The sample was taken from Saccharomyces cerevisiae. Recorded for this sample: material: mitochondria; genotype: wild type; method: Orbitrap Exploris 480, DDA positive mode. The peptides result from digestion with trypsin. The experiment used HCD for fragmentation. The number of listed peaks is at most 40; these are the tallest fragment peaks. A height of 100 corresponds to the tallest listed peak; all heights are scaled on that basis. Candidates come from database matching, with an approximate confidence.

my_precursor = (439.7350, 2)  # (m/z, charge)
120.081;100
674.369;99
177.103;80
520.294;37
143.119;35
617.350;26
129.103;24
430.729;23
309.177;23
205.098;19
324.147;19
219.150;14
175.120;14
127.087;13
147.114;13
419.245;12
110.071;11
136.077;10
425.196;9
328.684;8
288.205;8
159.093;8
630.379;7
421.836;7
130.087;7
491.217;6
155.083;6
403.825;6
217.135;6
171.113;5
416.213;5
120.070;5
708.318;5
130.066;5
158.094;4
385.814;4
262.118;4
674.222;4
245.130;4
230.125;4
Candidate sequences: {"GFGPTMLR": "confident, 99%"}
Modifications: none | Precursor mass error: +8.5 ppm | From protein: Mitochondrial glycine transporter YMC1 (YMC1, P32331) | Position in protein: 280-287
Assigned peaks: 120.081 imm(F), 127.087 int(GP-CO), 155.083 int(GP), 158.094 y1-NH3, 175.120 y1, 177.103 a2, 205.098 b2, 262.118 b3, 288.205 y2, 309.177 y5(2+), 328.684 y6-H2O(2+), 419.245 y3, 430.729 precursor-H2O(2+), 520.294 y4, 617.350 y5, 674.369 y6